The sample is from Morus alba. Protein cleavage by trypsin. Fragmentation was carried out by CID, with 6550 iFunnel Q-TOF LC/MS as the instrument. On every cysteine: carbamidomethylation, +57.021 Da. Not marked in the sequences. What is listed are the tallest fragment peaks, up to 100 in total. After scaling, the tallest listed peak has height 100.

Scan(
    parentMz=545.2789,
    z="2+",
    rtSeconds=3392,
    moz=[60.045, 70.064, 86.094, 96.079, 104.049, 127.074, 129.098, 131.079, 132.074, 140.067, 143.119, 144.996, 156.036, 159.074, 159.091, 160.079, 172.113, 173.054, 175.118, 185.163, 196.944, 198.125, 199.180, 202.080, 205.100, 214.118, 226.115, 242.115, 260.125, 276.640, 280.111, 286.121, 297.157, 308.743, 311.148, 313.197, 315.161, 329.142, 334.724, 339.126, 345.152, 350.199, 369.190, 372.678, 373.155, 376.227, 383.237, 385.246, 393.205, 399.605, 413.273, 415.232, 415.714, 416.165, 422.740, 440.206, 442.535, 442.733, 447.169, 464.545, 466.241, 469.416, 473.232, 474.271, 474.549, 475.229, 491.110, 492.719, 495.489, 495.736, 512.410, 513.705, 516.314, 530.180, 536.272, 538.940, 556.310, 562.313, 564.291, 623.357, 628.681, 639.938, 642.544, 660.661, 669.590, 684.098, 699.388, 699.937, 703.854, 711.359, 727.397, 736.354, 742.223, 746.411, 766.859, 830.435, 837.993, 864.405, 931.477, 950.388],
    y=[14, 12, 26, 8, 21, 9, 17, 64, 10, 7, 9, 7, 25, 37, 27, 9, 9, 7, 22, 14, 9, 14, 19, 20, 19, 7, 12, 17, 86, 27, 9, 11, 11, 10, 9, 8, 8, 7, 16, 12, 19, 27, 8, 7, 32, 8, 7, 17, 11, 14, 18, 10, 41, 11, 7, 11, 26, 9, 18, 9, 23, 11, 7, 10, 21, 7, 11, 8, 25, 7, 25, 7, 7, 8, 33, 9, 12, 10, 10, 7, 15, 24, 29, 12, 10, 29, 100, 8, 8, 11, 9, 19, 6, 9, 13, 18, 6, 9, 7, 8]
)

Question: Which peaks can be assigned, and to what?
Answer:
  175.12 y1 +R
  474.27 y3 +WI
  699.39 y5 +PQ
  350.20 y5^2+
  830.44 y6 +M
  415.71 y6^2+
  931.48 y7 +T
  466.24 y7^2+
  159.07 b2 +SA
  260.13 b3 +T
  242.12 b3-18
  373.16 b4-18
  60.05 a1
  131.08 a2
  536.27 precursor-18^2+
  70.06 imm(P)
  86.09 imm(L/I)
  159.09 imm(W)
  160.08 b2 iso1

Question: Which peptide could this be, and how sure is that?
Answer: SATMPQWIR [high]